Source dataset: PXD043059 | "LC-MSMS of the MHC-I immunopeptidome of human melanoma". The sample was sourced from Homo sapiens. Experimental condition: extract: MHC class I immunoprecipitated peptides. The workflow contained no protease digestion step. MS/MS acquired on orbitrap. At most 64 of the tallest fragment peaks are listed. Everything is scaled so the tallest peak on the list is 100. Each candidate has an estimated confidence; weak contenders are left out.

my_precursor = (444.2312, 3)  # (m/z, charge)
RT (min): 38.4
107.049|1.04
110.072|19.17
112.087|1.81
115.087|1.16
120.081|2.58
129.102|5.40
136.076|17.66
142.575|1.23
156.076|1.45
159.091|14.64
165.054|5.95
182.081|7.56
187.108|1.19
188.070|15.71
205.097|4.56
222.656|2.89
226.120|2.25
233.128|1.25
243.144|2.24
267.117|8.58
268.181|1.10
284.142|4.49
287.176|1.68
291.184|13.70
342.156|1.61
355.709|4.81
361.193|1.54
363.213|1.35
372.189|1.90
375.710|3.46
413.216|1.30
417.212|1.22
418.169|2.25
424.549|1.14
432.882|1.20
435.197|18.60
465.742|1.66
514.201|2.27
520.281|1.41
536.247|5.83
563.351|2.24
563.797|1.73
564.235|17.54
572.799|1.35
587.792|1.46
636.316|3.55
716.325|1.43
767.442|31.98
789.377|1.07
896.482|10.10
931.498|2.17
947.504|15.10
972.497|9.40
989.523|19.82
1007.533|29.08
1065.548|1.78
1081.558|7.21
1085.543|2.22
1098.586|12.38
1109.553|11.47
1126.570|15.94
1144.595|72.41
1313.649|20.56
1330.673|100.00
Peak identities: 1330.673 (parent), 767.442 (y5), 989.523 (b7), 110.072 (imm(H)), 435.197 (b3), 136.076 (imm(Y)), 564.235 (b4), 1126.570 (b8), 159.091 (imm(W)), 1098.586 (a8), 1109.553 (b8-NH3), 896.482 (y6), 972.497 (b7-NH3), 536.247 (a4), 205.097 (y1), 375.710 (y5-NH3²⁺), 418.169 (b3-NH3), 563.351 (internal-IRRH), 112.087 (imm(R-NH3)), 563.797 (b8²⁺), 342.156 (y2), 587.792 (y8²⁺), 417.212 (b6²⁺)
Matches: {"RYDEIRRHW": 0.99}
Mods: none
Calculated monoisotopic mass: 1329.6691 Da
Explained intensity: 56%
Bonds covered: 6 of 8
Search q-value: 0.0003
Organism: Homo sapiens
Measured neutral mass: 1329.672 Da